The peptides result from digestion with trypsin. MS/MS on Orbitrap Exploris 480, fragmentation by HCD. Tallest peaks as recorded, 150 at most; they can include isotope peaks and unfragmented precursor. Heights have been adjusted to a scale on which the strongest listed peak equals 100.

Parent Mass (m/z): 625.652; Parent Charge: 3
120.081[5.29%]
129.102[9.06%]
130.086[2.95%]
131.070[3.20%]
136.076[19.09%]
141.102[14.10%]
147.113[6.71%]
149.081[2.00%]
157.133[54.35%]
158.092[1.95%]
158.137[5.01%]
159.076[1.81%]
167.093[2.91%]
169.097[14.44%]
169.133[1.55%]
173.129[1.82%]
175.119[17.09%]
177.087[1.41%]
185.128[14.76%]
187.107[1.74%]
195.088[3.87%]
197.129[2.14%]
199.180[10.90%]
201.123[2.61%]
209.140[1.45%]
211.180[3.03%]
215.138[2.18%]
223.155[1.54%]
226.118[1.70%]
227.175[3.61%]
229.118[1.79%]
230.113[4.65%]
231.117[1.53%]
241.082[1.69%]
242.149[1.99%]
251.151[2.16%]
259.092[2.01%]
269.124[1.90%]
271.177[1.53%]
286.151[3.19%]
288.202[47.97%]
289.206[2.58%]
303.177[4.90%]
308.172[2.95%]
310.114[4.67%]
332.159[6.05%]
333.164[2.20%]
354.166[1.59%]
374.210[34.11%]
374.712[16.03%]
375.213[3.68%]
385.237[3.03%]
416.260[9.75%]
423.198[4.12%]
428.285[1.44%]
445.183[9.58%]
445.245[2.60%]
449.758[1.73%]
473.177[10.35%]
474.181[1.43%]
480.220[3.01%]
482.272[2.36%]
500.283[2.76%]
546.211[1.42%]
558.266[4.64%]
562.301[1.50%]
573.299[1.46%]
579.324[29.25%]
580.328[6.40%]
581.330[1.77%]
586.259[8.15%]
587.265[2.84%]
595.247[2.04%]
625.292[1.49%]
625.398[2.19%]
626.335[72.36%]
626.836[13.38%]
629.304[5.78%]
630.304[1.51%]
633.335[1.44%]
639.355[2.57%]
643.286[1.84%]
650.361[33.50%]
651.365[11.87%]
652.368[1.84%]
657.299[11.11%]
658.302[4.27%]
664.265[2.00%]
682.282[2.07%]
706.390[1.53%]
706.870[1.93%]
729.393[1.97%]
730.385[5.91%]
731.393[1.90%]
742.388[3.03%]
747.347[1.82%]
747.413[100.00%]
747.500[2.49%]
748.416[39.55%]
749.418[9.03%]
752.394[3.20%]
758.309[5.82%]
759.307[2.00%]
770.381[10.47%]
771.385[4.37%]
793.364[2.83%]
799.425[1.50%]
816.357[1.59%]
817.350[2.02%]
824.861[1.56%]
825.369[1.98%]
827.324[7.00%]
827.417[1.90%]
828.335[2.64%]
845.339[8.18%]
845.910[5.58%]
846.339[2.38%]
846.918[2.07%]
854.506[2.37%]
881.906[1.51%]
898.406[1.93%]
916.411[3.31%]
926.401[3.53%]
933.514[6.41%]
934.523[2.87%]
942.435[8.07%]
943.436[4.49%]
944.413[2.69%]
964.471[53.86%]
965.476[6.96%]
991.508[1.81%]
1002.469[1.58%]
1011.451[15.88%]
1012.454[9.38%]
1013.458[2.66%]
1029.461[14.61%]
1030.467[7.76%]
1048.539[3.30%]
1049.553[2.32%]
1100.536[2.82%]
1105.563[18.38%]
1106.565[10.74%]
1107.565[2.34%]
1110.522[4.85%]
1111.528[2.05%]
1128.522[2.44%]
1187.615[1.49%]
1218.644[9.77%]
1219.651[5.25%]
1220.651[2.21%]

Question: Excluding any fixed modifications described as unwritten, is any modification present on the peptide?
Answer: No, there is none to report.

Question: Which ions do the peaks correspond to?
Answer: 136.08 -> Imm-Y; 141.10 -> PA-CO internal; 157.13 -> a2; 158.09 -> y1-NH3; 158.14 -> a2 M+1; 167.09 -> GH-CO internal; 169.10 -> PA internal; 169.13 -> VP-CO internal; 175.12 -> y1; 185.13 -> b2; 187.11 -> SV internal; 195.09 -> GH internal; 197.13 -> VP internal; 223.16 -> HL-CO internal; 242.15 -> LQ internal; 251.15 -> HL internal; 286.15 -> y2-NH3; 303.18 -> y2; 308.17 -> GHL internal; 310.11 -> DGH internal; 332.16 -> PAY internal; 333.16 -> PAY internal M+1; 374.21 -> y6^2; 374.71 -> y6^2 M+1; 375.21 -> y6^2 M+2; 416.26 -> y3; 423.20 -> DGHL internal; 445.25 -> PAYL internal; 473.18 -> YDGH internal; 474.18 -> YDGH internal M+1; 562.30 -> y4-NH3; 573.30 -> PAYLQ internal; 579.32 -> y4; 580.33 -> y4 M+1; 581.33 -> y4 M+2; 629.30 -> a6; 630.30 -> a6 M+1; 633.34 -> y5-NH3; 650.36 -> y5; 651.37 -> y5 M+1; 652.37 -> y5 M+2; 657.30 -> b6; 658.30 -> b6 M+1; 706.87 -> y13^2; 730.39 -> y6-NH3; 731.39 -> y6-NH3 M+1; 742.39 -> a7; 747.41 -> y6; 748.42 -> y6 M+1; 749.42 -> y6 M+2; 770.38 -> b7; 771.39 -> b7 M+1; 845.91 -> y15^2; 933.51 -> y8; 934.52 -> y8 M+1; 942.44 -> b9; 943.44 -> b9 M+1; 1011.45 -> b10-H2O; 1012.45 -> b10-H2O M+1; 1013.46 -> b10-H2O M+2; 1029.46 -> b10; 1030.47 -> b10 M+1; 1048.54 -> y9; 1100.54 -> a11; 1105.56 -> y10; 1106.57 -> y10 M+1; 1107.57 -> y10 M+2; 1110.52 -> b11-H2O; 1111.53 -> b11-H2O M+1; 1128.52 -> b11; 1218.64 -> y11; 1219.65 -> y11 M+1; 1220.65 -> y11 M+2

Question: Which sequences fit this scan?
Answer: AIYDGHLGDSVPAYLQR
Reliability: secure, 99%
Not ruled out: -

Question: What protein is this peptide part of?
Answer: protein-serine/threonine phosphatase (AXG93_1054s1280, A0A176WP33), residues 267 to 283 (shared; other genes: 1).

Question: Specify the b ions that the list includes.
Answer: b2, b6, b7, b9, b10 and b11.

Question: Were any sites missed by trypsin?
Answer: There are none.

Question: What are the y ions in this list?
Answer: y1, y2, y3, y4, y5, y6, y8, y9, y10, y11, y13 and y15.